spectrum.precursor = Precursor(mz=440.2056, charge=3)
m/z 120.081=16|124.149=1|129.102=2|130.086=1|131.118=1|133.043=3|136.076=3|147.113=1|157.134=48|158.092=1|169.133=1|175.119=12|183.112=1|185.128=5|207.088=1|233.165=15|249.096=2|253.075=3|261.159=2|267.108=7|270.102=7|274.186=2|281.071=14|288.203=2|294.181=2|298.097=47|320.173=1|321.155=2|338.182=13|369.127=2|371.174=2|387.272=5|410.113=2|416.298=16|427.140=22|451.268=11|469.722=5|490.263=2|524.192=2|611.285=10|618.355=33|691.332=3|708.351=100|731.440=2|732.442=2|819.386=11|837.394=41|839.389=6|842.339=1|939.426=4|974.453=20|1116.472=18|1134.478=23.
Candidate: AIC(cam)HEPC(cam)IYR
Conf.: very strong, 99%
Modifications: carbamidomethylation on C3 and carbamidomethylation on C7 | Elemental formula: C56H87N17O16S2 | Mass error: -0.6 ppm | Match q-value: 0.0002 | From protein: NFX1-type zinc finger-containing protein 1-like (LOC113498514, A0A7E5W1E6) | Residues: 1316-1325 | Measured neutral mass: 1317.595 Da | Order not shown by the fragments: A1-I2, P6-C7
Fragment matches: 708.351 [y5] | 157.134 [a2] | 298.097 [int. C(cam)H] | 837.394 [y6] | 1134.478 [y8] | 427.140 [int. C(cam)HE] | 974.453 [y7] | 1116.472 [y8-H2O] | 338.182 [y2] | 175.119 [y1] | 451.268 [y3] | 819.386 [y6-H2O] | 270.102 [int. C(cam)H-CO] | 267.108 [int. HE] | 185.128 [b2] | 133.043 [immonium C(cam)] | 136.076 [immonium Y] | 691.332 [y5-NH3] | 249.096 [int. HE-H2O] | 371.174 [int. PC(cam)I] | 321.155 [y2-NH3] | 524.192 [int. C(cam)HEP] | 158.092 [y1-NH3] | 320.173 [y2-H2O]

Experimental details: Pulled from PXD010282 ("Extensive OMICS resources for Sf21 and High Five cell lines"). The study covers Spodoptera frugiperda and Trichoplusia ni. Sample conditions: strain: High Five; material: cells; extract: tryptic peptides, high pH reversed-phase prefractionated; method: MaxQuant Andromeda peak list, HCD FTMS. enzyme=trypsin. Fragments with a clear isotope pattern were recalculated as singly charged ions.